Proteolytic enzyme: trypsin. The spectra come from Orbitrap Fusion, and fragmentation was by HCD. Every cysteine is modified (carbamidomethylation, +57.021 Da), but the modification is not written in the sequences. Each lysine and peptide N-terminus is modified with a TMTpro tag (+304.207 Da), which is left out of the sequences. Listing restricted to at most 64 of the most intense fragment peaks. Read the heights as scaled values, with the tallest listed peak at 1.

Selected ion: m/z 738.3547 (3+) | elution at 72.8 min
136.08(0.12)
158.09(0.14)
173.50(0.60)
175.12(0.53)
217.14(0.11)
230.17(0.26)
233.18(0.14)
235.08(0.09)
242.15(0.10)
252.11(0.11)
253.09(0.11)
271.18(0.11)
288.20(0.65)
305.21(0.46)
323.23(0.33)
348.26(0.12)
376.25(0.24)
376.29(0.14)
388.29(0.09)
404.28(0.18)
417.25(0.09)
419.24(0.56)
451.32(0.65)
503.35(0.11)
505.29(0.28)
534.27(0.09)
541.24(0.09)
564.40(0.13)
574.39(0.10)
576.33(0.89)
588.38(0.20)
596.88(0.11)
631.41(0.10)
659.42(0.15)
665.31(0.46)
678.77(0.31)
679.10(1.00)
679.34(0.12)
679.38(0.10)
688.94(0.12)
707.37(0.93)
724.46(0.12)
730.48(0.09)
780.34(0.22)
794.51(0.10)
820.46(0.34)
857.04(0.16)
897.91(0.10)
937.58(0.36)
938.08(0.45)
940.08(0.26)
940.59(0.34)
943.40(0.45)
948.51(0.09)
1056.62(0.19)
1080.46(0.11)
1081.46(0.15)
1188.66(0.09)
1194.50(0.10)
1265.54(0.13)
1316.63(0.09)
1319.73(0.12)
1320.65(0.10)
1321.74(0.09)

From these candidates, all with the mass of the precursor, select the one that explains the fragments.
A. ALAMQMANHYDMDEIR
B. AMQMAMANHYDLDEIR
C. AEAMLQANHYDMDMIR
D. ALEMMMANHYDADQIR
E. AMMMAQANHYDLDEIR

Candidate C.

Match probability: 99%
Identified fragments:
  707.37 b4
  576.33 b3
  288.20 y2
  419.24 y3
  175.12 y1
  305.21 cleaved tag
  665.31 y5
  943.40 y7
  820.46 b5
  505.29 b2
  376.25 b1
  780.34 y6
  158.09 y1-NH3
  1265.54 y10
  136.08 imm Y
  348.26 a1
  1080.46 y8
  252.11 internal NH
  271.18 y2-NH3
  679.38 a4
  242.15 internal LQ
  897.91 b13++
  1194.50 y9
  948.51 b6
  534.27 y4